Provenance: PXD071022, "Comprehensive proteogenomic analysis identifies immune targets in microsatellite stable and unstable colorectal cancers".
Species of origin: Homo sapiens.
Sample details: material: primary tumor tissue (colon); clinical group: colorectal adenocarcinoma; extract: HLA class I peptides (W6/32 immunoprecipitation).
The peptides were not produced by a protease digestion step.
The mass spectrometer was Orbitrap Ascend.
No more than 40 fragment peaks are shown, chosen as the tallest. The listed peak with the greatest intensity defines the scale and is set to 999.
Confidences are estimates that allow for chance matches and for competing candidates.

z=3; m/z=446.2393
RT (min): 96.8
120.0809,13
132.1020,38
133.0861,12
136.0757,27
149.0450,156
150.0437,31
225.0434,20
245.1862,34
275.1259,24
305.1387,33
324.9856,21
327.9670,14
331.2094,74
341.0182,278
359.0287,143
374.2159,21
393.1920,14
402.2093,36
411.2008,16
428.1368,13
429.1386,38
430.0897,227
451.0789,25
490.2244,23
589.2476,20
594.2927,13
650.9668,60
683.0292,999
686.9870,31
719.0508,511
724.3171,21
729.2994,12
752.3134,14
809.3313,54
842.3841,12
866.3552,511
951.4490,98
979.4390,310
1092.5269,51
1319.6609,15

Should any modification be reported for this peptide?
No, there is none to report.

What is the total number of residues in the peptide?
Number of residues: 12.

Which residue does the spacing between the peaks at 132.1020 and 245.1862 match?
Gap: 113.0842 | Match: leucine or isoleucine (L/I) | Residue mass: 113.0841

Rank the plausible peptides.
1. HHAQDYGGLLLL - 0.99

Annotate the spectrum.
132.1020 y1+; 136.0757 immonium Y; 245.1862 y2+; 275.1259 b2+; 490.2244 b9++; 589.2476 b5+; 724.3171 a6+; 752.3134 b6+; 809.3313 b7+; 866.3552 b8+; 951.4490 a9+; 979.4390 b9+; 1092.5269 b10+

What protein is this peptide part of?
Coatomer subunit beta' (COPB2, P35606), residues 691 to 702.

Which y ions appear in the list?
y1 and y2.